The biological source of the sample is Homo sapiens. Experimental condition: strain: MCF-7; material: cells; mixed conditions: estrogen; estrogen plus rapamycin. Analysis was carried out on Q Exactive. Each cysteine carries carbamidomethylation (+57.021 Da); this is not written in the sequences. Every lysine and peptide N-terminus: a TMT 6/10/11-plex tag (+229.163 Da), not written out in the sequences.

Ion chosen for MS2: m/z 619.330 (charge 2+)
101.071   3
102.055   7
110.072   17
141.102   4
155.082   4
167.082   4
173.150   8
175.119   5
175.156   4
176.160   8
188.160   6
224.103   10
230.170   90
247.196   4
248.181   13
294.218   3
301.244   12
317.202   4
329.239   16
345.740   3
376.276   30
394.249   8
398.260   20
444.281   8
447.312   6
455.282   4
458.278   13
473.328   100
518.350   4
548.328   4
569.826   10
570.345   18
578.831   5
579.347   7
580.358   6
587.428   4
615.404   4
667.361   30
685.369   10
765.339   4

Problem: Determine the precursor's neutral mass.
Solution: It comes to 1236.645 Da, via (m/z − 1.00728) × 2.

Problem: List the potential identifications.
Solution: VS[+79.9663]GPDPK
Estimated confidence: 0.90

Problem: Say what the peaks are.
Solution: 473.328 (y2), 230.170 (whole tag), 376.276 (y1), 667.361 (b5-98), 398.260 (b2-98), 570.345 (p-98(2+)), 329.239 (b1), 301.244 (a1), 765.339 (b5), 455.282 (b3-98), 155.082 (internal GP)

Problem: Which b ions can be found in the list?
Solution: b1 and b5.

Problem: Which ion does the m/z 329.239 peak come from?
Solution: m/z 329.239 represents b1, namely the first residue (V), charge 1+.